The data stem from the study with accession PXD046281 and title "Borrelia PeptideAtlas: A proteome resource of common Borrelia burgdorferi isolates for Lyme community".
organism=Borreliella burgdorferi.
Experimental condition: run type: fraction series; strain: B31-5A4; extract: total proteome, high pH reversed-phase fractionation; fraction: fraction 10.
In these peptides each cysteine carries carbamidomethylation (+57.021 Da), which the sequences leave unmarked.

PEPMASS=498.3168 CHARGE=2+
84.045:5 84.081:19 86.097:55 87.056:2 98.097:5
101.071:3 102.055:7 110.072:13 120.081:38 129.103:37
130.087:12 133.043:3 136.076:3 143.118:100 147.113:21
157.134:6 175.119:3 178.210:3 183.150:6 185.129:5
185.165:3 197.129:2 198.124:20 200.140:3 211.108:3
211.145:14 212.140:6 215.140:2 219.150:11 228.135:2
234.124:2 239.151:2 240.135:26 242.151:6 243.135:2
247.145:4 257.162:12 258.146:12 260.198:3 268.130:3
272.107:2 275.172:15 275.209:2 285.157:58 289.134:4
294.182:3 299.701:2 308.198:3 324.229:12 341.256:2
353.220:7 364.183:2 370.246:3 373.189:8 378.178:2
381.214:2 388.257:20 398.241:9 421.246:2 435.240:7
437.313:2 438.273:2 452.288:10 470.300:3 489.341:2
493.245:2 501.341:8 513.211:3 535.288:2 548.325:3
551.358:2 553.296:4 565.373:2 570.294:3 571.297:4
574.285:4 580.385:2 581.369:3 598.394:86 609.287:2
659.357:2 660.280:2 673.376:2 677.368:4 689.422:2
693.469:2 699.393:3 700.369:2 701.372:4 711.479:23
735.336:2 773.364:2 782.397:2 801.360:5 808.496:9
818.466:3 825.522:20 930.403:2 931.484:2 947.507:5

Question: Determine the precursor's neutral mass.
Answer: M = (m/z − 1.00728) × 2 = 994.619 Da.

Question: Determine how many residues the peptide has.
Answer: 8 amino acid residues.

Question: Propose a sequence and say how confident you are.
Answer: [Acetyl]-NKIPLIQK - 0.99

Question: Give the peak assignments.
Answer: 147.113 y1 +K | 275.172 y2 +Q | 388.257 y3 +I | 501.341 y4 +L | 598.394 y5 +P | 299.701 y5++ | 711.479 y6 +I | 285.157 b2 +[Acetyl]-NK | 398.241 b3 +I | 129.103 y1-H2O | 130.087 y1-NH3 | 258.146 y2-NH3 | 581.369 y5-NH3 | 268.130 b2-NH3 | 381.214 b3-NH3 | 257.162 a2 | 370.246 a3 | 324.229 int IPL | 437.313 int IPLI | 452.288 int PLIQ | 84.045 Imm-Q-NH3 | 84.081 Imm-K-NH3 | 86.097 Imm-L/I | 87.056 Imm-N | 101.071 Imm-Q

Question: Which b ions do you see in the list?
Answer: b2 and b3.

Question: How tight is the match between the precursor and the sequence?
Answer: Expected m/z 498.3160; deviation +1.5 ppm.